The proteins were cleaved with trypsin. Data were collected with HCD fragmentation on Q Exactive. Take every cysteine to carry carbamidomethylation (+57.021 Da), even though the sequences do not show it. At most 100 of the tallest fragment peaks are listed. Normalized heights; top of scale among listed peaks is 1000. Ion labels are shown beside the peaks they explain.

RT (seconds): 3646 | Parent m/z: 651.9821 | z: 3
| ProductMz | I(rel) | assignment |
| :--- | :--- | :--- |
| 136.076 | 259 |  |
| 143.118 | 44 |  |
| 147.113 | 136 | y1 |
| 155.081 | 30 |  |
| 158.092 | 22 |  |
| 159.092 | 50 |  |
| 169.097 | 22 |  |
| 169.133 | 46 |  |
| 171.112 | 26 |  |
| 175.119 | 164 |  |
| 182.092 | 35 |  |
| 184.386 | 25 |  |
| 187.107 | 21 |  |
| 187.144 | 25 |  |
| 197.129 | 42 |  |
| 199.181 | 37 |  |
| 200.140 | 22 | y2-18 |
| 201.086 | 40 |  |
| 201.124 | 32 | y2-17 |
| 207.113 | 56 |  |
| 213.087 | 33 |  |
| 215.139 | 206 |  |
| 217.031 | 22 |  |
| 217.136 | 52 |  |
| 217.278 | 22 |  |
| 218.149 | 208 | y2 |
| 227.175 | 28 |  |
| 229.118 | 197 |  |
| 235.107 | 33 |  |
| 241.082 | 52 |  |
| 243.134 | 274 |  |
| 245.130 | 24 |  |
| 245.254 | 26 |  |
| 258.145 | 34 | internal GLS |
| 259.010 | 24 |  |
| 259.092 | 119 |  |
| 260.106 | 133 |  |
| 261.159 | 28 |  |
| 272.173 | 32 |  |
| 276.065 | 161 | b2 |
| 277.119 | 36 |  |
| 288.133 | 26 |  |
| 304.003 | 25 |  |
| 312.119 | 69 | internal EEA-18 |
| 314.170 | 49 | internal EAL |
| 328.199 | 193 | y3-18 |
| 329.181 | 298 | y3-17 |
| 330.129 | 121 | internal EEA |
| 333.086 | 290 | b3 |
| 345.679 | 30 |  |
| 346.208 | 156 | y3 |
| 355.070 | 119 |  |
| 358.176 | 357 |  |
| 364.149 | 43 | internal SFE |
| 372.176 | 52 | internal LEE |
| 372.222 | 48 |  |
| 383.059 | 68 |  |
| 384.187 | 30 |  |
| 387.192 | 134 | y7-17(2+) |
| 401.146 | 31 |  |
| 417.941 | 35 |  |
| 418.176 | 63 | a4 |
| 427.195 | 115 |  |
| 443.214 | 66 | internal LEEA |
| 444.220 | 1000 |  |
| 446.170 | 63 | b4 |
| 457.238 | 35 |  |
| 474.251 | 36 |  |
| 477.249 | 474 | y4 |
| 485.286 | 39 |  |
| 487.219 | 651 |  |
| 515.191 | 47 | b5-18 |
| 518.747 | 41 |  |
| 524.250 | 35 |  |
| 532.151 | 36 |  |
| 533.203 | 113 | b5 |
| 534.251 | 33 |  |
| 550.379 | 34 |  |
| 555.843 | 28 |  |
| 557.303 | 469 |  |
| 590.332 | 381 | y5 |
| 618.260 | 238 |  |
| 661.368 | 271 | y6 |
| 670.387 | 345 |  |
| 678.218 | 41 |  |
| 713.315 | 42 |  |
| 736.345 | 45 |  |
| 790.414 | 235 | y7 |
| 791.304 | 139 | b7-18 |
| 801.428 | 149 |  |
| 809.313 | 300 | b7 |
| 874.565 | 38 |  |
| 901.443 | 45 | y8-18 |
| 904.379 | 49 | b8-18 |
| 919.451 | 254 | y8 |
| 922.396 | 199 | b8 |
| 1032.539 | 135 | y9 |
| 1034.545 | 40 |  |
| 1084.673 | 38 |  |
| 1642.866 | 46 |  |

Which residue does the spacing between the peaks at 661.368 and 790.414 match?
The residue matching the gap of 129.046 is glutamate (E), residue mass 129.043.

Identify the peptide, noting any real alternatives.
1) CDGLSFEILEEALMQAK (almost certain)

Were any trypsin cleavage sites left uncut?
The peptide contains none.

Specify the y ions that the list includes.
y1, y2, y3, y4, y5, y6, y7, y8 and y9.

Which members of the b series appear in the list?
b2, b3, b4, b5, b7 and b8.